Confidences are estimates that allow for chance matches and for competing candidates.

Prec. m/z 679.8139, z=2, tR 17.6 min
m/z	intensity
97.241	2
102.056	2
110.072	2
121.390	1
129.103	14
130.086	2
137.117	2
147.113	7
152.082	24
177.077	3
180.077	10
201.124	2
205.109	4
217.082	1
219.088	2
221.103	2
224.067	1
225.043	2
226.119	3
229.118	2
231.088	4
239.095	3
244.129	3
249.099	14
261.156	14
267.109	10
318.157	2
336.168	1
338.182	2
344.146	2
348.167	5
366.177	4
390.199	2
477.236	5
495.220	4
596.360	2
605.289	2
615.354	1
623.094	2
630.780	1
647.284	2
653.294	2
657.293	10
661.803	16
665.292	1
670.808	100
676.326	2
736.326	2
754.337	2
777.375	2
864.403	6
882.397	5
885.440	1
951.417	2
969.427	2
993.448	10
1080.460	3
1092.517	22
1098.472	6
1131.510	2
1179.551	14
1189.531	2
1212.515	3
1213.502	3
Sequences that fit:
1) [Acetyl]-HSVESTAQSENK	highly likely
PTMs: acetylation on the N-terminus
Mass error: +1.7 ppm
Share of listed intensity explained: 80%
Cleavages seen: 11 of 11
Residues the ladder does not order: none
Labelled peaks: 102.056 imm E; 110.072 imm H; 129.103 y1-H2O; 130.086 y1-NH3; 147.113 y1; 152.082 a1; 180.077 b1; 201.124 int(VE-CO); 217.082 int(ES); 229.118 int(VE); 244.129 y2-NH3; 249.099 b2-H2O; 261.156 y2; 267.109 b2; 338.182 a3; 348.167 b3-H2O; 366.177 b3; 390.199 y3; 477.236 y4; 495.220 b4; 605.289 y5; 665.292 b6-H2O; 670.808 parent-H2O++; 676.326 y6; 736.326 b7-H2O; 754.337 b7; 777.375 y7; 864.403 y8; 882.397 b8; 951.417 b9-H2O; 969.427 b9; 993.448 y9; 1080.460 b10-H2O; 1092.517 y10; 1098.472 b10; 1179.551 y11; 1212.515 b11

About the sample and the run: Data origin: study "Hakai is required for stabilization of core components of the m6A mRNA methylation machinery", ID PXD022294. Derived from Drosophila melanogaster. Cleavage enzyme: trypsin. The measurements used Q Exactive Plus as the mass spectrometer and HCD for fragmentation.